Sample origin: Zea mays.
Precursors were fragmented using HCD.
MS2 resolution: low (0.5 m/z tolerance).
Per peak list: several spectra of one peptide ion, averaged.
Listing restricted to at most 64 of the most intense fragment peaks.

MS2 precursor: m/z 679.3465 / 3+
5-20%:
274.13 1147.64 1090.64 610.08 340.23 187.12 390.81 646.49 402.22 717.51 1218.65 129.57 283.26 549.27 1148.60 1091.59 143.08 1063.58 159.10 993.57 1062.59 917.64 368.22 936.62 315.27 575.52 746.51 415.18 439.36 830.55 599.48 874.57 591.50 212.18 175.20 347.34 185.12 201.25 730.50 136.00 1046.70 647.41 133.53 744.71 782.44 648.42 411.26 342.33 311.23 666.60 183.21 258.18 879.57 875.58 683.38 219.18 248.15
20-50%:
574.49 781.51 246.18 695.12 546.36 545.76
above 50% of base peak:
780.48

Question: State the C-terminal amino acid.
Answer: Arginine, R.

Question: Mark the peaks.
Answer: 175.20 -> y1 +R, 546.36 -> y5, 683.38 -> y6 +H, 342.33 -> y6²⁺, 780.48 -> y7 +P, 390.81 -> y7²⁺, 879.57 -> y8 +V, 936.62 -> y9 +G, 993.57 -> y10 +G, 1090.64 -> y11 +P, 1147.64 -> y12 +G, 574.49 -> y12²⁺, 1218.65 -> y13 +A, 610.08 -> y13²⁺, 666.60 -> y14²⁺ +L, 695.12 -> y15²⁺ +G, 744.71 -> y16²⁺ +V, 274.13 -> b2 +SW, 402.22 -> b3 +Q, 549.27 -> b4 +F, 415.18 -> y3-NH3, 246.18 -> a2, 545.76 -> y11²⁺ or y17³⁺, 159.10 -> imm W, 781.51 -> y7 isotope, 1091.59 -> y11 isotope, 1148.60 -> y12 isotope

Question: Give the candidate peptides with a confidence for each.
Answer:
1. SWQFVGLAGPGGVPHGGAWR (99%)

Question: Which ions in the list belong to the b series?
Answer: b2, b3 and b4.

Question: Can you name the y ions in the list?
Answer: y1, y5, y6, y7, y8, y9, y10, y11, y12, y13, y14, y15 and y16.